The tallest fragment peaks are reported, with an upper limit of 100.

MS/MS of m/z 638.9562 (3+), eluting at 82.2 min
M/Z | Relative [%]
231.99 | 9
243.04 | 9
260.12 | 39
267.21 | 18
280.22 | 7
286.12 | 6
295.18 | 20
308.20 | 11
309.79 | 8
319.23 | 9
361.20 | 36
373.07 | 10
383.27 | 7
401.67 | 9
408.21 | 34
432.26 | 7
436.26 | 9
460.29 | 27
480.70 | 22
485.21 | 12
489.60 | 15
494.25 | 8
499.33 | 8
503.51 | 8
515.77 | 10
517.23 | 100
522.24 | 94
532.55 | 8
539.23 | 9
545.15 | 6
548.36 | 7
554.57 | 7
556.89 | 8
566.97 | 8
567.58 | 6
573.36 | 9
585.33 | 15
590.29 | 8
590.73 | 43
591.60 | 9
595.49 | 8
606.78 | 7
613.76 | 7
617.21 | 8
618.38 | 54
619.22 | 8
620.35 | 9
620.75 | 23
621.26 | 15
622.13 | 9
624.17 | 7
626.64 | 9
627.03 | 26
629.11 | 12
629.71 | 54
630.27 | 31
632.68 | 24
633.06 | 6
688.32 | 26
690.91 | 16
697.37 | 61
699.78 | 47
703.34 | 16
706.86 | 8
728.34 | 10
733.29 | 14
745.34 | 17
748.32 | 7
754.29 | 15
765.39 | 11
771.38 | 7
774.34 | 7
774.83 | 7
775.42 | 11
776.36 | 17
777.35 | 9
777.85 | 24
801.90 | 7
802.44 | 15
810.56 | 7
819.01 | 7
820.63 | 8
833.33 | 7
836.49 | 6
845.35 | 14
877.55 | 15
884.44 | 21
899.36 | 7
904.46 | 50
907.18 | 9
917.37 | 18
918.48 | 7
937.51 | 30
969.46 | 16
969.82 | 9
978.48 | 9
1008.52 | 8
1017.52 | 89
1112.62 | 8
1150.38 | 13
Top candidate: MYLNPGGSSAGDFTGVEGR
How sure: 99%
Chemical formula: C81H123N23O29S; Mass error: -5.7 ppm; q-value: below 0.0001; Protein match: PSI domain-containing protein (AB1Y20_002843, A0AB34JA34)
Ion assignments:
- 267.21: a2
- 295.18: b2
- 309.79: y6^2
- 361.20: y3
- 383.27: y7^2
- 408.21: b3
- 460.29: y4
- 480.70: b10-H2O^2
- 494.25: a4
- 499.33: y5-H2O
- 517.23: y5
- 522.24: b4
- 548.36: y11^2
- 618.38: y6
- 620.35: y13^2
- 697.37: y15^2
- 699.78: b14^2
- 728.34: b15^2
- 733.29: b7
- 748.32: y7-NH3
- 754.29: y16^2
- 765.39: y7
- 777.85: b16^2
- 801.90: y17-H2O^2
- 937.51: y9
- 978.48: b10
- 1008.52: y10
- 1017.52: b11-H2O

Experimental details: This one is from Prymnesium parvum. The protease here was trypsin. The instrument in this experiment was Orbitrap Fusion; ions were fragmented by CID. Fragments were measured at unit resolution, so match them within 0.5 m/z.